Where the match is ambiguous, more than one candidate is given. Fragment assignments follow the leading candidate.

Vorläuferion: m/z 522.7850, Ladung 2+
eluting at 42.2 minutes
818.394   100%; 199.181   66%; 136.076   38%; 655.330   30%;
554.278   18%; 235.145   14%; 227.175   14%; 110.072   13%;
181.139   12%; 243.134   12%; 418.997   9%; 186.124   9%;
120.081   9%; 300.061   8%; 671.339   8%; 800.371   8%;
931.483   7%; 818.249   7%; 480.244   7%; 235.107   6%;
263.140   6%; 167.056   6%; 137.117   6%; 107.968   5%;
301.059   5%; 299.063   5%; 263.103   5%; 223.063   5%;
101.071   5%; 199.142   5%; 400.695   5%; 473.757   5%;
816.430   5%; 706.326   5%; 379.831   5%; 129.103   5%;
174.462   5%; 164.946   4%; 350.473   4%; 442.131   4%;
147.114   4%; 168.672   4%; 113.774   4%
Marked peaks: 181.139: y1, 554.278: y5, 655.330: y6, 818.394: y7, 931.483: y8, 227.175: b2, 400.695: y7-H2O^2+, 199.181: a2, 136.076: Imm-Y
Assignment: LIYTGNMAR[+6.0201] (confidence 0.99)
Calculated mass: 1043.5529 Da; Precursor error: +2.4 ppm; Explained intensity: 57%; Bond coverage: 5 of 8; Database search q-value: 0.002; From protein: Transmembrane protein 70, mitochondrial (TMEM70, Q9BUB7); Species: Homo sapiens; Observed mass: 1043.555 Da

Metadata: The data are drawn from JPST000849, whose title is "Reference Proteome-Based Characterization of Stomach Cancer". In terms of species, the sample is from Homo sapiens. Sample conditions: strain: SNU-1; material: cells; health: stomach cancer; fraction: fraction 7. Proteolysis was carried out with trypsin. Fragmentation by HCD; spectra measured on Q Exactive.